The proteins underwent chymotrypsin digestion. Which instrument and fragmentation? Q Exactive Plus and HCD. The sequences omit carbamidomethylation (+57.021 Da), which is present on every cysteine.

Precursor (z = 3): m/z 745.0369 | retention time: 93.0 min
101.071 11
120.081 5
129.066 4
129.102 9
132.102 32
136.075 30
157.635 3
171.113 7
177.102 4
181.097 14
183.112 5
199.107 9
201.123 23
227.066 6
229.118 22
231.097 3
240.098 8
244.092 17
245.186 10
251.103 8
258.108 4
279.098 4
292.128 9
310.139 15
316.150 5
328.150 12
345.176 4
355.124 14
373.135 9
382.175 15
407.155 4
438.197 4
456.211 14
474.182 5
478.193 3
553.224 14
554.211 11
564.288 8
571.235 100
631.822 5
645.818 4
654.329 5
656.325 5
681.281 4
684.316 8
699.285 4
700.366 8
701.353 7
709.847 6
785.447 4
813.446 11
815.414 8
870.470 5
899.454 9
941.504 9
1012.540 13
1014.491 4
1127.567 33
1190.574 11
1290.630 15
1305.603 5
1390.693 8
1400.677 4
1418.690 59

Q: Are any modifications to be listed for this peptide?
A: No, nothing to report.

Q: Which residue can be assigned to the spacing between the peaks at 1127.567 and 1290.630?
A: With a residue mass of 163.063, tyrosine (Y) matches the gap of 163.063.

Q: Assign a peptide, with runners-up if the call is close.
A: LDSLDRIGAADYQPTEQDIL
ID confidence: 0.99
Close rivals: none found

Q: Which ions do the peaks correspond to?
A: 101.071 is imm Q, 129.066 is GA internal, 132.102 is y1, 136.075 is imm Y, 171.113 is IG internal, 181.097 is PT-18 internal, 199.107 is PT internal, 201.123 is a2, 229.118 is b2, 231.097 is TE internal, 240.098 is EQ-18 internal, 244.092 is QD internal, 245.186 is y2, 251.103 is DY-28 internal, 258.108 is EQ internal, 279.098 is DY internal, 292.128 is YQ internal, 310.139 is PTE-18 internal, 316.150 is b3, 328.150 is PTE internal, 355.124 is EQD-18 internal, 373.135 is EQD internal, 407.155 is DYQ internal, 456.211 is QPTE internal, 474.182 is TEQD internal, 478.193 is ADYQ internal, 564.288 is b11(2+), 571.235 is PTEQD internal, 645.818 is b12(2+), 684.316 is PTEQDI internal, 700.366 is b6, 709.847 is b13(2+), 785.447 is a7, 813.446 is b7, 815.414 is y7, 870.470 is b8, 941.504 is b9, 1012.540 is b10, 1127.567 is b11, 1290.630 is b12, 1390.693 is a13, 1400.677 is b13-18, 1418.690 is b13

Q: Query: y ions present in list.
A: y1, y2 and y7.

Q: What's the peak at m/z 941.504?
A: m/z 941.504 is identified as b9, representing the first 9 residues (LDSLDRIGA), charge 1+.

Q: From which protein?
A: Guanine nucleotide-binding protein G(o) subunit alpha (GNAO1, P09471), residues 157 to 176.

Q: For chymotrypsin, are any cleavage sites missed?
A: Count: 3. Location: after L1, L4 and Y12.